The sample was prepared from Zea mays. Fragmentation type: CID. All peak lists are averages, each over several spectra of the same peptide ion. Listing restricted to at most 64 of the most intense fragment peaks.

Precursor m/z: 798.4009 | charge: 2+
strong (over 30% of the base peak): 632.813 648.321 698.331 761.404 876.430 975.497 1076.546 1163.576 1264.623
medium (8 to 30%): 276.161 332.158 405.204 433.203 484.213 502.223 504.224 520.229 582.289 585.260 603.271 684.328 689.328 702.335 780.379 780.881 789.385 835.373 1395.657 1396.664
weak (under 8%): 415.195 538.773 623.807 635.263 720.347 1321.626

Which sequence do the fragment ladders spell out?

The precursor is at m/z 798.4009, its charge is 2+, and its neutral mass is 1594.787 Da.

y fragments, read from the C-terminus, starting with one water and one proton (19.018):
y2 276.161: +257.143 = possibly E + K, or R + T (order not shown)
y3 405.204: +129.043 = E
y5 648.321: +243.117 = possibly D + K, or G + W, or R + S (order not shown)
y6 761.404: +113.083 = L/I
y7 876.430: +115.026 = D
y8 975.497: +99.067 = V
y10 1163.576: +188.079 = possibly G + M, or S + T (order not shown)
y11 1264.623: +101.047 = T
y12 1395.657: +131.034 = M
MH+ - last y ion: 200.14 = an unresolved gap

We read the b series from the N-terminus, starting from a proton (1.007):
b ion 332.158: +331.151 = an unresolved gap
b ion 433.203: +101.045 = T
b ion 520.229: +87.026 = S
b ion 720.347: +200.118 = possibly L/I + S, or T + V (order not shown)
b ion 835.373: +115.026 = D
b ion 1076.546: +241.173 = possibly K + L/I (order not shown)

Across the two ladders, b 520.229 to the complement of y 975.497: 101.08 = T
Across the two ladders, b 1076.546 to the complement of y 648.321: 128.07 = K
Across the two ladders, b 1076.546 to the complement of y 405.204: 115.05 = D

These steps get as far as (200.14 Da)MTSTVDLKDE(257.143 Da), leaving the gaps open. I and L are not distinguished.

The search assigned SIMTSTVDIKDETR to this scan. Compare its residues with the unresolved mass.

SI accounts for the 200.14 gap (calc. 200.116).
TR accounts for the 257.143 gap (calc. 257.149).
The peptide's calculated mass is 1594.787 Da.

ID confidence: 0.99
Identified fragments: 276.16 [y(2)], 332.16 [b(3)], 405.20 [y(3)], 415.20 [b(4)-H2O], 433.20 [b(4)], 502.22 [b(5)-H2O], 520.23 [b(5)], 538.77 [b(10)²⁺], 582.29 [y(10)²⁺], 603.27 [b(6)-H2O], 623.81 [y(11)-H2O²⁺], 632.81 [y(11)²⁺], 648.32 [y(5)], 689.33 [y(12)-H2O²⁺], 698.33 [y(12)²⁺], 702.34 [b(7)-H2O], 720.35 [b(7)], 761.40 [y(6)], 789.39 [precursor-H2O²⁺], 835.37 [b(8)], 876.43 [y(7)], 975.50 [y(8)], 1076.55 [b(10)], 1163.58 [y(10)], 1264.62 [y(11)], 1395.66 [y(12)], 1396.66 [y(12) M+1]